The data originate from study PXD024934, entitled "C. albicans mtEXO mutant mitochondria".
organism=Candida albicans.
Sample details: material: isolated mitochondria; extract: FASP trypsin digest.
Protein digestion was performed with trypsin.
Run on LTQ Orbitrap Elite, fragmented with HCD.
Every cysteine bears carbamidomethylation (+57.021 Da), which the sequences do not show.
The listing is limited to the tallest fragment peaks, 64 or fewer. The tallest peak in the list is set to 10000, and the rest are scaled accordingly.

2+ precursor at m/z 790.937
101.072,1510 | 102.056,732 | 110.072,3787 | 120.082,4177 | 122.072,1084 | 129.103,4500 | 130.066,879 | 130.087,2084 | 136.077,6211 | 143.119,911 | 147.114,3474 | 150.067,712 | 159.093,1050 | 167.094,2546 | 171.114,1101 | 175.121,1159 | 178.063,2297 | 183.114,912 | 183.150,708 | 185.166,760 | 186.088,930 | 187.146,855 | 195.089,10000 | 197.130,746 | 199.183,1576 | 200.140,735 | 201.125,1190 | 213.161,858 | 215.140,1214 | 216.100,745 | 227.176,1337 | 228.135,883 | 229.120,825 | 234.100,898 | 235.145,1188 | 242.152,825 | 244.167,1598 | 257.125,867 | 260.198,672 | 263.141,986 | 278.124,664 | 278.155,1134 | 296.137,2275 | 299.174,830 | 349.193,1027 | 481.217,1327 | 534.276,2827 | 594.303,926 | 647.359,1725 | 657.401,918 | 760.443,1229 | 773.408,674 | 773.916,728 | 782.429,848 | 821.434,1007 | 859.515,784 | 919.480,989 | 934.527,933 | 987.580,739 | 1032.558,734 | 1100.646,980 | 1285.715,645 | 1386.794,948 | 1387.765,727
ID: GHTNALQVLIGQAMK - 0.99
PTMs: none | Molecular formula: C68H117N21O20S | Calculated mass: 1579.8504 Da | Intensity explained: 63% | Cleavages seen: 11 of 14 | Protein: Glutamyl-tRNA(Gln) amidotransferase subunit B, mitochondrial (PET112, Q5A9Z1) | Location: 454-468 | Organism: Candida albicans | Neutral mass: 1579.859 Da | Order taken from the database: G1-H2, N4-A5, G11-Q12
Peak labels:
immonium Q 101.072
immonium H 110.072
y1-H2O 129.103
y1-NH3 130.087
internal IG-CO 143.119
y1 147.114
a2 167.094
internal IG 171.114
internal VL-CO 185.166
internal NA 186.088
b2 195.089
internal LI-CO 199.183
internal QV-CO 200.140
internal VL 213.161
internal TN 216.100
internal LI 227.176
internal QV 228.135
internal LQ 242.152
internal GQA 257.125
b3-H2O 278.124
y2 278.155
b3 296.137
internal NAL 299.174
y3 349.193
b5 481.217
y5 534.276
b6 594.303
y6 647.359
y7 760.443
precursor-NH3^2+ 782.429
b8 821.434
y8 859.515
b9 934.527
y9 987.580
y10 1100.646
y13 1386.794